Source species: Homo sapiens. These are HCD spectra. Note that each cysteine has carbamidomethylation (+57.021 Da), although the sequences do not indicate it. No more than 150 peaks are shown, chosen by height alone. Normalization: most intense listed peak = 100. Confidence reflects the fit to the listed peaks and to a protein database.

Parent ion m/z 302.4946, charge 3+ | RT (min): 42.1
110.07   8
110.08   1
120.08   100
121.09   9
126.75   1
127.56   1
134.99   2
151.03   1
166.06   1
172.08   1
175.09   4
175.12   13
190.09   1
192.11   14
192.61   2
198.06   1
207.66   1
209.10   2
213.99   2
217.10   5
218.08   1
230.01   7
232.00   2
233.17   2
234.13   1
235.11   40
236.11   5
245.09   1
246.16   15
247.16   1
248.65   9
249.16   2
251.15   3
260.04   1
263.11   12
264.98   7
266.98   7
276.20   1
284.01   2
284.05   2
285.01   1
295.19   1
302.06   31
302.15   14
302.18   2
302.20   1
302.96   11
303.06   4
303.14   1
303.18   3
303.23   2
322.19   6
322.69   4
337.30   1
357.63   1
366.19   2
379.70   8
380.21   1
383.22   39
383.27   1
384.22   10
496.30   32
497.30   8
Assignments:
110.07  imm H
120.08  imm F
121.09  imm F M+1
175.12  y1
192.11  y3++
192.61  y3++ M+1
209.10  internal HA
235.11  a2
236.11  a2 M+1
245.09  b2-H2O
246.16  y2
247.16  y2 M+1
248.65  y4++
249.16  y4++ M+1
251.15  internal LH
263.11  b2
322.19  y5++
322.69  y5++ M+1
366.19  y3-NH3
379.70  y6++
380.21  y6++ M+1
383.22  y3
384.22  y3 M+1
496.30  y4
497.30  y4 M+1
Potential peptides: {"FDFLHAR": "high"}
Chemical formula: C43H60N12O10
Precursor mass error: +7.1 ppm
From protein: Cytochrome b-c1 complex subunit 6, mitochondrial (UQCRH, P07919)
Organism: Homo sapiens
Stretches of unproven order: none